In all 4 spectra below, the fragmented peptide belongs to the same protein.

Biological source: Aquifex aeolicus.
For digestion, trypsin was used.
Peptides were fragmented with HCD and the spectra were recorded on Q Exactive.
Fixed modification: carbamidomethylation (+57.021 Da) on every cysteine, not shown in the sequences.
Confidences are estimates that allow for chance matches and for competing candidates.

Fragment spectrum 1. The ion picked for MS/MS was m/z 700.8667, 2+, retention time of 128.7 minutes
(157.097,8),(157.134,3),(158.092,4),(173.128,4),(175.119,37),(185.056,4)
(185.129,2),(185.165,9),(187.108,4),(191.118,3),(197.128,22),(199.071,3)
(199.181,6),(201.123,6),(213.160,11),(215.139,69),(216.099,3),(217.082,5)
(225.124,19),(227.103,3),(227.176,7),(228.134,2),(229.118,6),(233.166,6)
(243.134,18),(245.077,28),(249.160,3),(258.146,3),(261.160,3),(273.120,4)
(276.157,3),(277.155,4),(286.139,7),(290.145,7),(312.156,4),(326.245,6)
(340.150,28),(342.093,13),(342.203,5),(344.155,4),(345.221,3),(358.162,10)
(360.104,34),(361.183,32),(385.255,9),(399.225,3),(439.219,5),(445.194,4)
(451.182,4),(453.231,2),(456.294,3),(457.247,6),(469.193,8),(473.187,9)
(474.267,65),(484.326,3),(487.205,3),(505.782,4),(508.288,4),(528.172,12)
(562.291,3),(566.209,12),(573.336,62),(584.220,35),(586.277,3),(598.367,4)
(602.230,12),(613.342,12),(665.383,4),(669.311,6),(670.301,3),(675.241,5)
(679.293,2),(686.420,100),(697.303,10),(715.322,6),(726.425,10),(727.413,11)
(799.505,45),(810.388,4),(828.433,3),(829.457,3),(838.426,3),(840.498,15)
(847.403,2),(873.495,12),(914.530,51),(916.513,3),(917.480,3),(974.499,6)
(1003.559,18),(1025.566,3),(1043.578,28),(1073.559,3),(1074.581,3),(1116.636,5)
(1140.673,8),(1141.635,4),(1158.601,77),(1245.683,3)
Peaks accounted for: 157.13: IA-CO internal; 158.09: y1-NH3; 175.12: y1; 185.13: IA internal; 185.17: LV-CO internal; 199.18: IL-CO internal; 201.12: LD-CO internal; 213.16: LV internal; 215.14: a2; 217.08: DE-CO internal; 225.12: b2-H2O; 227.18: IL internal; 229.12: LD internal; 243.13: b2; 245.08: DE internal; 273.12: y2-NH3; 290.15: y2; 326.25: ILV internal; 340.15: b3-H2O; 342.09: DED-H2O internal; 342.20: DIL internal; 344.16: y3-NH3; 358.16: b3; 360.10: DED internal; 361.18: y3; 469.19: b4-H2O; 473.19: LDED internal; 474.27: y4; 487.21: b4; 573.34: y5; 584.22: b5-H2O; 602.23: b5; 686.42: y6; 697.30: b6-H2O; 715.32: b6; 799.51: y7; 810.39: b7-H2O; 914.53: y8; 1025.57: y9-H2O; 1043.58: y9; 1158.60: y10
Candidate: ELDEDILVIADR (near certain)
Probable second peptide in the scan: GVELYLENVPLR, 2+, precursor 701.39. Ions: 157.10: b2; 286.14: b3; 385.26: y3; 399.23: b4; 484.33: y4; 562.29: b5; 598.37: y5; 727.41: y6; 840.50: y7; 1003.56: y8; 1116.64: y9; 1245.68: y10

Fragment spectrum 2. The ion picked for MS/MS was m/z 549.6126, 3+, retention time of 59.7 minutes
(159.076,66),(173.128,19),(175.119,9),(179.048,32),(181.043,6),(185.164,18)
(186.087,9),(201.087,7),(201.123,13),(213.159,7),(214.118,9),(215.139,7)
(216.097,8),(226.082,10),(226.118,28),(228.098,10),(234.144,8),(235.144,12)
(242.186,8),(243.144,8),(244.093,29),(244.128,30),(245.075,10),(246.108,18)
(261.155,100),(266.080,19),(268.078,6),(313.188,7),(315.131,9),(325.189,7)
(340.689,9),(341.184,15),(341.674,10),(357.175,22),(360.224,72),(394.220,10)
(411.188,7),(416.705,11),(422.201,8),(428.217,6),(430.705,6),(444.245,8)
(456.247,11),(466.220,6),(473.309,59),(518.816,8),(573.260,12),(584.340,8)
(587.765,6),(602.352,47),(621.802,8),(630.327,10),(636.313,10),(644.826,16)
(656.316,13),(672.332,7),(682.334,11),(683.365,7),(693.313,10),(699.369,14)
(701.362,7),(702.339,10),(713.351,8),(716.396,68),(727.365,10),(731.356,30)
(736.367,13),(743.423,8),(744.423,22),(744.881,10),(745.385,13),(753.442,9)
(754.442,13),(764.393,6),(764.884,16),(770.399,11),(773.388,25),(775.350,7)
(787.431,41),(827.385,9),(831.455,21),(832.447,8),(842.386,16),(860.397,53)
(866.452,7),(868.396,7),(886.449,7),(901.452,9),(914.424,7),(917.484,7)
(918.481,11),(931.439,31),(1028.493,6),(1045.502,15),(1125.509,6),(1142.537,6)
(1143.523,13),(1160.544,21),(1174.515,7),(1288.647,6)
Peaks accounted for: 159.08: b2; 173.13: SL-CO internal; 185.16: LV-CO internal; 186.09: AN internal; 201.09: EA internal; 201.12: SL internal; 213.16: LV internal; 214.12: VN internal; 216.10: NE-CO internal; 226.08: NE-H2O internal; 228.10: b3-H2O; 235.14: b5-H2O++; 242.19: LK internal; 243.14: y2-H2O; 244.09: NE internal; 244.13: y2-NH3; 245.08: DE internal; 246.11: b3; 261.16: y2; 315.13: EAN internal; 341.18: b4-H2O; 357.18: b7-H2O++; 360.22: y3; 394.22: y7++; 428.22: ANEL internal; 430.71: b8++; 444.25: SLKD internal; 456.25: NELV internal; 466.22: b9++; 473.31: y4; 584.34: y5-H2O; 587.77: b11++; 602.35: y5; 636.31: y11-NH3++; 644.83: y11++; 699.37: y6-NH3; 701.36: y12++; 713.35: b7-H2O; 716.40: y6; 731.36: b7; 736.37: y13-NH3++; 744.88: y13++; 745.39: y13++ isotope; 764.39: y14-H2O++; 764.88: y14-NH3++; 770.40: y7-NH3; 773.39: y14++; 787.43: y7; 842.39: b8-H2O; 860.40: b8; 931.44: b9; 1028.49: y9-NH3; 1045.50: y9; 1142.54: y10-H2O; 1143.52: y10-NH3; 1160.54: y10; 1174.52: b11; 1288.65: y11
Candidate: TGSLKDEEANELVNK (near certain)

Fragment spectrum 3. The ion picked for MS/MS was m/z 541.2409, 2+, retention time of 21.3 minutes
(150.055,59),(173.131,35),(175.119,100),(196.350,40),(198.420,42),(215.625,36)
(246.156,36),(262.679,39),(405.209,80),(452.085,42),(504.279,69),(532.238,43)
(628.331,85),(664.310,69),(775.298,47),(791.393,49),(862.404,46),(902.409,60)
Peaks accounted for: 175.12: y1; 405.21: y3; 504.28: y4; 532.24: p-H2O++; 664.31: y5
Candidate: VGNM(ox)CVTER (near certain)

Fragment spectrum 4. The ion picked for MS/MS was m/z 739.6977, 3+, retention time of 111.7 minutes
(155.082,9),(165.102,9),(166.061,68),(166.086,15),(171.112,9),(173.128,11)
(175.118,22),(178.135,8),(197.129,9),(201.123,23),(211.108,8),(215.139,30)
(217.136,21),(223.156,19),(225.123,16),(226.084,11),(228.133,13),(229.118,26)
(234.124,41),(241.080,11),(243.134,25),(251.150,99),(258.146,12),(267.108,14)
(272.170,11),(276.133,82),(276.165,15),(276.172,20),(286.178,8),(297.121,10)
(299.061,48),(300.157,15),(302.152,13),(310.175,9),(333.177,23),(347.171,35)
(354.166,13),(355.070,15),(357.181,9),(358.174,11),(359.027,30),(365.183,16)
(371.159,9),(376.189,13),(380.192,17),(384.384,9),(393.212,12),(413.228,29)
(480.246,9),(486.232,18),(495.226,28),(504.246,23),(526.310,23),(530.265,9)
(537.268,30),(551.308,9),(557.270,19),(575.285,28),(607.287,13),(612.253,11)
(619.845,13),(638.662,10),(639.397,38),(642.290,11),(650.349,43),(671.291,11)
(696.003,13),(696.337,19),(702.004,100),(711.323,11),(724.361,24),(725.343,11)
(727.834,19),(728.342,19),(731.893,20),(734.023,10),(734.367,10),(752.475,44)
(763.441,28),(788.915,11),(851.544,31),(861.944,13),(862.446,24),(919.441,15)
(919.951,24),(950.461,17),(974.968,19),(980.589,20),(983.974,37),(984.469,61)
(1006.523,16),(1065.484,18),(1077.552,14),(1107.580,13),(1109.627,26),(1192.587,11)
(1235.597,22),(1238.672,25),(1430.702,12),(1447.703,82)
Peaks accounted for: 223.16: a2; 251.15: b2; 258.15: y2-H2O; 333.18: y3; 357.18: NEI internal; 371.16: PGTD internal; 380.19: b3; 480.25: y4; 495.23: b4; 504.25: b9-H2O++; 537.27: y5; 642.29: b5; 650.35: y6; 702.00: y19+++; 724.36: y14++; 727.83: b13++; 728.34: b13++ isotope; 734.02: p-NH3+++; 763.44: y7; 861.94: y16++; 862.45: y16++ isotope; 919.44: y17++; 974.97: y18-H2O++; 983.97: y18++; 984.47: y18++ isotope; 1006.52: y9; 1077.55: y10; 1192.59: y11; 1430.70: y14-NH3; 1447.70: y14
Candidate: IHEDFKPGTDANEILGFGEK (near certain)

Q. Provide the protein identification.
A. Phenylalanine--tRNA ligase beta subunit (pheT, O67620).

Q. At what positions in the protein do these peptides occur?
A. VGNMCVTER (99-107), IHEDFKPGTDANEILGFGEK (136-155), ELDEDILVIADR (291-302), TGSLKDEEANELVNK (746-760).

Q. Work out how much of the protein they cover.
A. Sequence coverage is 7% (56 of 775 residues).